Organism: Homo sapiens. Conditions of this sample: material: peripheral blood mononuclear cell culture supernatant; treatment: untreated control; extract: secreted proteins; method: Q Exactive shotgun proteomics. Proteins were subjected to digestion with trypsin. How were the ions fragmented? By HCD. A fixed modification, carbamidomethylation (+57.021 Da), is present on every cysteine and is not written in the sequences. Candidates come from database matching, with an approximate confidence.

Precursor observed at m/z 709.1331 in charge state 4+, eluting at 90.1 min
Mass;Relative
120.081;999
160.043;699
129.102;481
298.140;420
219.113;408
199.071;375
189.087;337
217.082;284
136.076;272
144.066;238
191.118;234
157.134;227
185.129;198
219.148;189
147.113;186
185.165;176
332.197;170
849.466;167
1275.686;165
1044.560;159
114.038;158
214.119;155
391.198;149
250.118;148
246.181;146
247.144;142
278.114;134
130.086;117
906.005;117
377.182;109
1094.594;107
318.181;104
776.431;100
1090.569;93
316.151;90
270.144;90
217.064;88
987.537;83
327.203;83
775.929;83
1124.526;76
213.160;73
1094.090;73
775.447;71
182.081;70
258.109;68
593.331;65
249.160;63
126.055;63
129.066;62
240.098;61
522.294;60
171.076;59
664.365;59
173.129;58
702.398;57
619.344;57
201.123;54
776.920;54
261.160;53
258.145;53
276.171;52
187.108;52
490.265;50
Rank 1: DTVFALVNYIFFKGKWERPFEVK
Estimated confidence: 0.99
Elemental formula: C139H201N31O33 | Error: +1.1 ppm | Bonds covered: 16 of 22 | From protein: Alpha-1-antitrypsin (SERPINA1, P01009) | Species: Homo sapiens | Observed mass: 2832.503 Da
Annotation:
120.08 → immonium F
129.10 → y1-H2O+
130.09 → y1-NH3+
136.08 → immonium Y
147.11 → y1+
157.13 → internal AL-CO
173.13 → internal TV-CO
185.13 → internal AL
185.17 → internal LV-CO
189.09 → a2+
191.12 → internal FA-CO
199.07 → b2-H2O+
201.12 → internal TV
213.16 → internal LV
214.12 → internal VN
217.08 → b2+
219.11 → internal FA
219.15 → internal VF-CO
246.18 → y2+
247.14 → internal VF
250.12 → internal NY-CO
261.16 → internal IF
276.17 → internal FK
278.11 → internal NY
298.14 → b3-H2O+
316.15 → b3+
318.18 → internal VFA
327.20 → internal LVN
332.20 → internal FAL
377.18 → internal VNY
391.20 → internal NYI
490.27 → internal LVNY
522.29 → y4+
619.34 → y5+
702.40 → y11++
775.45 → y6+
775.93 → y12++
776.43 → y12++ iso1
849.47 → y13++
906.01 → y14++
987.54 → y15++
1044.56 → y16++
1090.57 → y8+
1094.09 → y17++
1094.59 → y17++ iso1
1275.69 → y10+